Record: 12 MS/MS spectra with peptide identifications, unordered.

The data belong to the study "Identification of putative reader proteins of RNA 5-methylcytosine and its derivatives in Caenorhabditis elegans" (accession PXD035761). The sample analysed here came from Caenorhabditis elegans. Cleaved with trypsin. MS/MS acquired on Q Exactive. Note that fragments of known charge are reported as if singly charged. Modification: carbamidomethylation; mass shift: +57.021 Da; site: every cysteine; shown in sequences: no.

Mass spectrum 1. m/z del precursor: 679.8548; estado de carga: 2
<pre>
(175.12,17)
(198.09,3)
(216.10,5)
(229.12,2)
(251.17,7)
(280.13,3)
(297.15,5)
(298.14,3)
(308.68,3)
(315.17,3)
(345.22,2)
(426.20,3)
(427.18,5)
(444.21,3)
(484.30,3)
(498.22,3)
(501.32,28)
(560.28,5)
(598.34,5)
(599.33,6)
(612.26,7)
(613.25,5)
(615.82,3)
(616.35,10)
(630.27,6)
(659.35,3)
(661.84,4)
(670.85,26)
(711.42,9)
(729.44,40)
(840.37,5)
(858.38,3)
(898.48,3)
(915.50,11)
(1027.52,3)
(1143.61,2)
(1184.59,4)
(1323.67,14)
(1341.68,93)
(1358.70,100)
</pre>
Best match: LNSEREEVLNR
Probability correct: 90%
Labelled peaks:
175.12 → y1
915.50 → y7
315.17 → b3
444.21 → b4
858.38 → b7
1184.59 → b10
898.48 → y7-NH3
1027.52 → y8-NH3
297.15 → b3-H2O
298.14 → b3-NH3
426.20 → b4-H2O
427.18 → b4-NH3
840.37 → b7-H2O
670.85 → prec-H2O^2
1358.70 → prec

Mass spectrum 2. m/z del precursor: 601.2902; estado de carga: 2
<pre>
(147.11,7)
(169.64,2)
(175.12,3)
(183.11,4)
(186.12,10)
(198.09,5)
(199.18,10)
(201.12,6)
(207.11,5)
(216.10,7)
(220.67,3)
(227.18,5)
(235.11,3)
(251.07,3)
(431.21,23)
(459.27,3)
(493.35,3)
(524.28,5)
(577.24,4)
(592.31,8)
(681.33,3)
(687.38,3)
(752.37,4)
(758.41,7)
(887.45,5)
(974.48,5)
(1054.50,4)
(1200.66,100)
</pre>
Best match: FSQSDIDYVK
Probability correct: 90%
Labelled peaks:
147.11 → y1
524.28 → y4
752.37 → y6
1054.50 → y9
235.11 → b2
207.11 → a2

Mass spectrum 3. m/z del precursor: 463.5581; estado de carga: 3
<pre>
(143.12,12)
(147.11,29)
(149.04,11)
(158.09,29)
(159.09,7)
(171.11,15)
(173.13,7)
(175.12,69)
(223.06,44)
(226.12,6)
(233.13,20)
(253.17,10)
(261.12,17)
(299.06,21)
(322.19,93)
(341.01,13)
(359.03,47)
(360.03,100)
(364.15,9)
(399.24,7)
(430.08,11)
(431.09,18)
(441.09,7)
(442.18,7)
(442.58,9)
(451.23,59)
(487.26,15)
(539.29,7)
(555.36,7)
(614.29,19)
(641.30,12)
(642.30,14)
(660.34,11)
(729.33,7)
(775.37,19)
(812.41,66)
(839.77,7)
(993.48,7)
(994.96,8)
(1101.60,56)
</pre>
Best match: LREFNDYEFR
Probability correct: 99%
Labelled peaks:
175.12 → y1
322.19 → y2
451.23 → y3
226.12 → y3^2
614.29 → y4
729.33 → y5
399.24 → b3
660.34 → b5
775.37 → b6
158.09 → y1-NH3
253.17 → b2-NH3

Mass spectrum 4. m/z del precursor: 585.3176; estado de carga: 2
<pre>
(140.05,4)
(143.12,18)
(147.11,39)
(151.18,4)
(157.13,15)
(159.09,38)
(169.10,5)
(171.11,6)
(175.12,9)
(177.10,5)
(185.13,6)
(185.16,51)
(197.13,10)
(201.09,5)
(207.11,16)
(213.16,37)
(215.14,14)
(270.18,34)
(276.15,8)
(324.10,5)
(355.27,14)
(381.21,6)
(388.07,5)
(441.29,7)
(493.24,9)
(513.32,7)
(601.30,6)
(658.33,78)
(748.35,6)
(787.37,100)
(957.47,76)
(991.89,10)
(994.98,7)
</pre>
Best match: VLGIEGPTNNR
Probability correct: 99%
Labelled peaks:
175.12 → y1
601.30 → y5
658.33 → y6
787.37 → y7
957.47 → y9
213.16 → b2
270.18 → b3
185.16 → a2
143.12 → int. LG-CO
171.11 → int. LG

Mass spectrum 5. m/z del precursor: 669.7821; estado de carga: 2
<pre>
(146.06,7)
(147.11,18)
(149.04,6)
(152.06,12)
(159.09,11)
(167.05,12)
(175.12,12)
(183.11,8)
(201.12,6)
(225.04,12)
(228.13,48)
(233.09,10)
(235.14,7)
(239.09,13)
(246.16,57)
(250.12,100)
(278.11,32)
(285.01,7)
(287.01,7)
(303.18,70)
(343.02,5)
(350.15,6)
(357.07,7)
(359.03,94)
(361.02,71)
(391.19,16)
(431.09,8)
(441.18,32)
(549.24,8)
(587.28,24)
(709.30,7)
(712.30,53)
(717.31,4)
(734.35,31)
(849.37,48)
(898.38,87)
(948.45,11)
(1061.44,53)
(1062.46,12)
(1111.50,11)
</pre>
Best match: NYYWYMDQR
Probability correct: 99%
Labelled peaks:
175.12 → y1
303.18 → y2
549.24 → y4
712.30 → y5
898.38 → y6
1061.44 → y7
278.11 → b2
441.18 → b3
250.12 → a2
350.15 → int. YW
159.09 → Imm-W

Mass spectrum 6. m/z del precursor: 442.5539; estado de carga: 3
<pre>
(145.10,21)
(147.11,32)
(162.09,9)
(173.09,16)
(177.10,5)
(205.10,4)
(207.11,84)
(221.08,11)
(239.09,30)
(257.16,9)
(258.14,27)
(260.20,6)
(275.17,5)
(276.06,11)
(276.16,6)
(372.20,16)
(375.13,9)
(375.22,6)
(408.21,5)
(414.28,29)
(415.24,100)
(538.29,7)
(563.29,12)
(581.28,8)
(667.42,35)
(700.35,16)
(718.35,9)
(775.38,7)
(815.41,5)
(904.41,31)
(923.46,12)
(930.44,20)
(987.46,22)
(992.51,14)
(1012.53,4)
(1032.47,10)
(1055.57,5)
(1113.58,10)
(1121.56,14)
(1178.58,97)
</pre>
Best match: FGEERVFGEQK
Probability correct: 99%
Labelled peaks:
147.11 → y1
275.17 → y2
992.51 → y8
1121.56 → y9
1178.58 → y10
205.10 → b2
718.35 → b6
257.16 → y2-H2O
258.14 → y2-NH3
581.28 → y10-NH3^2
177.10 → a2

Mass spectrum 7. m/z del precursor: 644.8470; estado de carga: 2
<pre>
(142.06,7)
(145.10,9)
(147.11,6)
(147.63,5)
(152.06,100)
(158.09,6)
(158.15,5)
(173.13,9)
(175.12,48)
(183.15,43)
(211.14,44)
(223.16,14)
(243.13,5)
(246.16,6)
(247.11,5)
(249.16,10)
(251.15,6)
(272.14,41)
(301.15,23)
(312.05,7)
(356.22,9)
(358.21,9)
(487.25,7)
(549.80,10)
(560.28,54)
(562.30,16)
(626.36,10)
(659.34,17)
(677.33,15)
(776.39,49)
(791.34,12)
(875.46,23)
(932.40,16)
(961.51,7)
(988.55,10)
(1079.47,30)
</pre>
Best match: TAQLVVDTSAAGR
Probability correct: 99%
Labelled peaks:
175.12 → y1
562.30 → y6
677.33 → y7
776.39 → y8
875.46 → y9
988.55 → y10
301.15 → b3
158.09 → y1-NH3
549.80 → y11-H2O^2
145.10 → a2

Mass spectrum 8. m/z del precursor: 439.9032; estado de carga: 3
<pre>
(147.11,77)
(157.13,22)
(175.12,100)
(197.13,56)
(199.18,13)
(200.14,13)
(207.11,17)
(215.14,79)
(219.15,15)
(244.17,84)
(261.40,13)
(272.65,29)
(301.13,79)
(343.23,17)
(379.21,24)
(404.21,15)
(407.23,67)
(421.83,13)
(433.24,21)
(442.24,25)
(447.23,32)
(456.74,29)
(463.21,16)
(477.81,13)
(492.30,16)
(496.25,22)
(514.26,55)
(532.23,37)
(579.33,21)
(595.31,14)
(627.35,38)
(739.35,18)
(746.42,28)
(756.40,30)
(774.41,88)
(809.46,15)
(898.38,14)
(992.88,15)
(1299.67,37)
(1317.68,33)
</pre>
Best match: EIRDLFHYPK
Probability correct: 99%
Labelled peaks:
147.11 → y1
244.17 → y2
407.23 → y3
272.65 → y4^2
514.26 → b4
627.35 → b5
774.41 → b6
496.25 → b4-H2O
756.40 → b6-H2O
447.23 → b7-H2O^2
215.14 → a2
746.42 → a6
301.13 → int. HY

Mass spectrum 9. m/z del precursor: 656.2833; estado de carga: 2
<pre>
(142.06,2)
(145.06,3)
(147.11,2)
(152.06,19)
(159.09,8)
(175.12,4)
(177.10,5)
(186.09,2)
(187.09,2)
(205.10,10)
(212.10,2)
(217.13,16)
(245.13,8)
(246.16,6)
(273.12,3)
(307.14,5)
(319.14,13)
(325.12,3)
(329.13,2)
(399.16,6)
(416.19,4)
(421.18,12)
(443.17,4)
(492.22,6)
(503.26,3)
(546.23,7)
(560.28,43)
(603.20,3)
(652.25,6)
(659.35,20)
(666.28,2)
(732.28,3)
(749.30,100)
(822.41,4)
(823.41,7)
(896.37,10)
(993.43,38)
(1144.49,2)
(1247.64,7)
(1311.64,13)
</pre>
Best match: FGNPFPCANCK
Probability correct: 99%
Labelled peaks:
147.11 → y1
307.14 → y2
421.18 → y3
492.22 → y4
652.25 → y5
749.30 → y6
896.37 → y7
993.43 → y8
205.10 → b2
319.14 → b3
416.19 → b4
732.28 → y6-NH3
187.09 → b2-H2O
399.16 → b4-NH3
546.23 → b5-NH3
177.10 → a2
186.09 → int. AN
212.10 → int. NP
217.13 → int. PF-CO
245.13 → int. PF
329.13 → int. PCA
443.17 → int. PCAN
603.20 → int. PCANC

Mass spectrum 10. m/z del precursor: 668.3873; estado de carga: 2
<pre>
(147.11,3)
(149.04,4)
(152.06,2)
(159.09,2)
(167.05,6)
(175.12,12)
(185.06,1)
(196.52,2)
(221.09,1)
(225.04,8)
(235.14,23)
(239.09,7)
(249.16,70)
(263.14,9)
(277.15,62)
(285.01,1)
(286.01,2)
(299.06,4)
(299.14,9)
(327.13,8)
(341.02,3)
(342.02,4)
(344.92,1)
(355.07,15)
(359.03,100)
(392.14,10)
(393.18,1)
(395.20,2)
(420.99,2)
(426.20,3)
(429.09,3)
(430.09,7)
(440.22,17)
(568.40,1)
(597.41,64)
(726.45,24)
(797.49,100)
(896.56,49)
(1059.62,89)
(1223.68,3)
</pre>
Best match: IYYVAEPVLIR
Probability correct: 99%
Labelled peaks:
175.12 → y1
597.41 → y5
726.45 → y6
797.49 → y7
896.56 → y8
1059.62 → y9
277.15 → b2
440.22 → b3
249.16 → a2
235.14 → int. YV-CO
263.14 → int. YV
299.14 → int. YY-CO
327.13 → int. YY
426.20 → int. YYV

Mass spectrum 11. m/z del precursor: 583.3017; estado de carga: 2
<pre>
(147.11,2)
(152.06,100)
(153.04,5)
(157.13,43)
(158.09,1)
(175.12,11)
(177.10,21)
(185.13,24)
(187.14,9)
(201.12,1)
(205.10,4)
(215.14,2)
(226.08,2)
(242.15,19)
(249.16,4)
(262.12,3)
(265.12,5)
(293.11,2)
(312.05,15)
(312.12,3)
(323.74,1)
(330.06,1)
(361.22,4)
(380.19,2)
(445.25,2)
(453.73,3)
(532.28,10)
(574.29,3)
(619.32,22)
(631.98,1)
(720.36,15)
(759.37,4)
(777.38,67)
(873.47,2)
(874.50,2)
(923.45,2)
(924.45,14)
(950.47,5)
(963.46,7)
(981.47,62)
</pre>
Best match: ALGFGTSSGNVR
Probability correct: 99%
Labelled peaks:
175.12 → y1
532.28 → y5
619.32 → y6
720.36 → y7
777.38 → y8
924.45 → y9
981.47 → y10
185.13 → b2
242.15 → b3
158.09 → y1-NH3
759.37 → y8-H2O
380.19 → y8-H2O^2
453.73 → y9-H2O^2
963.46 → y10-H2O
157.13 → a2
574.29 → prec-H2O^2
177.10 → int. GF-CO
205.10 → int. GF
262.12 → int. GFG

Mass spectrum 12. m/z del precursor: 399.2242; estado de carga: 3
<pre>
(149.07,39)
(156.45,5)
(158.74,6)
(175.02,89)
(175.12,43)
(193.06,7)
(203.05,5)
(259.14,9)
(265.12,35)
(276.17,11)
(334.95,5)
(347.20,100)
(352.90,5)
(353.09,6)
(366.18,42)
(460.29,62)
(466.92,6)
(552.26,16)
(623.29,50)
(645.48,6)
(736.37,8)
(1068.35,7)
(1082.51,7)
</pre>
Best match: DLHWALLATR
Probability correct: 99%
Labelled peaks:
175.12 → y1
276.17 → y2
347.20 → y3
460.29 → y4
366.18 → b3
552.26 → b4
623.29 → b5
736.37 → b6
259.14 → y2-NH3